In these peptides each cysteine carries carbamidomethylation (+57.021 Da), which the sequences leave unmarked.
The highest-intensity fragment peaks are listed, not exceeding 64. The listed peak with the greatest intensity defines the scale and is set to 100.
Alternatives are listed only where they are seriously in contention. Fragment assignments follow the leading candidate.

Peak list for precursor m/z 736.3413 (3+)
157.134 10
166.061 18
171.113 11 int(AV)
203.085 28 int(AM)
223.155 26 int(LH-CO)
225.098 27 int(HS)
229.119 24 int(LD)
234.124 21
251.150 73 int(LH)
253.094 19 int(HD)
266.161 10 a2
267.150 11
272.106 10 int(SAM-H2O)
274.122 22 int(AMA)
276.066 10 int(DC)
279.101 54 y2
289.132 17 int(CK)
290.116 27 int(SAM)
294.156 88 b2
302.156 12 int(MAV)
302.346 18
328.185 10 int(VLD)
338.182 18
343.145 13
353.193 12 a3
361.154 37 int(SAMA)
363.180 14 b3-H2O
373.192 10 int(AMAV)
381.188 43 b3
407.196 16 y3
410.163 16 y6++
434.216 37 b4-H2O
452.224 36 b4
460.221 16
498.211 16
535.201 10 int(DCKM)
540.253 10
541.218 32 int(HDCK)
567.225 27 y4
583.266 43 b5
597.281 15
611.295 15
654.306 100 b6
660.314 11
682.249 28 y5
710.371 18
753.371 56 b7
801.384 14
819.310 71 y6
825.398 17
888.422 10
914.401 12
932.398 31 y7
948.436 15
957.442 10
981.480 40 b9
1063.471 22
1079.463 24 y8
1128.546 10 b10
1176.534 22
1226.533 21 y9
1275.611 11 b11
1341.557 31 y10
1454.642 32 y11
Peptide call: [+43.0058]-LHSAMAVLDFFLHDCKME
P(correct): 90%
Mods: carbamylation on the N-terminus | Elemental formula: C97H147N25O28S3 | Theoretical neutral mass: 2206.0010 Da | Intensity explained: 79% | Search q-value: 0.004 | Protein: ornithine carbamoyltransferase (QR46_4600, A0A132NMX2) | Location: 328-345 | Taxon: Giardia duodenalis | Precursor neutral mass: 2206.002 Da

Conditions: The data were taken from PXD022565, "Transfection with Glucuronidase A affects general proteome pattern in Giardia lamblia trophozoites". Derived from Giardia duodenalis assemblage B. Conditions of this sample: strain: WBC6; material: trophozoites; genotype: wild type (untransfected); medium: modified TYI-S-33. Digestion was done with trypsin. The fragmentation method was HCD, and the measurements were made on Q Exactive HF.